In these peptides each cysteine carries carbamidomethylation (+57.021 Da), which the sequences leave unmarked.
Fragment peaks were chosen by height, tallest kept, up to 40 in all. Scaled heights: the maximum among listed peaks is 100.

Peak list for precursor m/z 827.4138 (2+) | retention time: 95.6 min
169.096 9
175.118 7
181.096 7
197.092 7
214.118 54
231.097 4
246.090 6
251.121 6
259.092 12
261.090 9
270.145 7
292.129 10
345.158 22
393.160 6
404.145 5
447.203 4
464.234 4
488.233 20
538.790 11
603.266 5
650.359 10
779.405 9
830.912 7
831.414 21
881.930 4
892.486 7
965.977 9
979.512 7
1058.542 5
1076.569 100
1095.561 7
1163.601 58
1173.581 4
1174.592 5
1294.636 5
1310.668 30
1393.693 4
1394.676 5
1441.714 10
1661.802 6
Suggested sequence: MEVAQSELDIYLSR
Certainty: uncertain
Could also be: n/a
Fragment ions: b_2 (261.09) | y_1 (175.12) | y_9 (1095.56)

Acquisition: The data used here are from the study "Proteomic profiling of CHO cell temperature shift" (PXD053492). Species sampled: Cricetulus griseus. Sample details: strain: CHO-K1 (monoclonal antibody producing); material: cells; medium: SFM-II; treatment: temperature shift to 31 °C. Proteolytic enzyme: trypsin. Run on Orbitrap Eclipse, fragmented with HCD.